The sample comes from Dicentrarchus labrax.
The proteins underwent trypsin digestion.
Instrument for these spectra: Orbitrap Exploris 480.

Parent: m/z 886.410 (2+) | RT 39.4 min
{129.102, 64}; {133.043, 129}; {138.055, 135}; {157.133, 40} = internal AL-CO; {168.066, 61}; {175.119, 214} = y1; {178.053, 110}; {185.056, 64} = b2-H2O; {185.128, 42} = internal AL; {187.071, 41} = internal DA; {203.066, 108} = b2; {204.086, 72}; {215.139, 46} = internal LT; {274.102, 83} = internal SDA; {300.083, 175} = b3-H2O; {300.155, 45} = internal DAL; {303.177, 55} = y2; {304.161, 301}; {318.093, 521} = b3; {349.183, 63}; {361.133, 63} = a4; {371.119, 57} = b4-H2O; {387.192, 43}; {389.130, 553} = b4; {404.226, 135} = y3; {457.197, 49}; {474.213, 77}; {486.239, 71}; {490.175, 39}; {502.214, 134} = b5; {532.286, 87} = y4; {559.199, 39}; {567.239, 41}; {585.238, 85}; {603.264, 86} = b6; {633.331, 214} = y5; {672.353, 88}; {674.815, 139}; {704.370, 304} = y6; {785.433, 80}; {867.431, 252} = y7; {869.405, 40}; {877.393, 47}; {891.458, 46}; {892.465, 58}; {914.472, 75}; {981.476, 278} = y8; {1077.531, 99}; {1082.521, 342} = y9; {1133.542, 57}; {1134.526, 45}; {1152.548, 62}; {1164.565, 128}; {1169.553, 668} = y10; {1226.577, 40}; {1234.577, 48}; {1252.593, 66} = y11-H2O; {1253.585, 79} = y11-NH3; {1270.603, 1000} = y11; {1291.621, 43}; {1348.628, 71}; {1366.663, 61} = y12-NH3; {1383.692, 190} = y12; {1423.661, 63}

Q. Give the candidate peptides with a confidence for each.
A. DSDALTSTNYATQTQR (confidence 0.99)

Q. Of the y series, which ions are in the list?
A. y1, y2, y3, y4, y5, y6, y7, y8, y9, y10, y11 and y12.

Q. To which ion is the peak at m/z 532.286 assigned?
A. Ion: y4. m/z: 532.286. Corresponds to the last 4 residues (QTQR), charge 1+.

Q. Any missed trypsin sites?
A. No missed sites.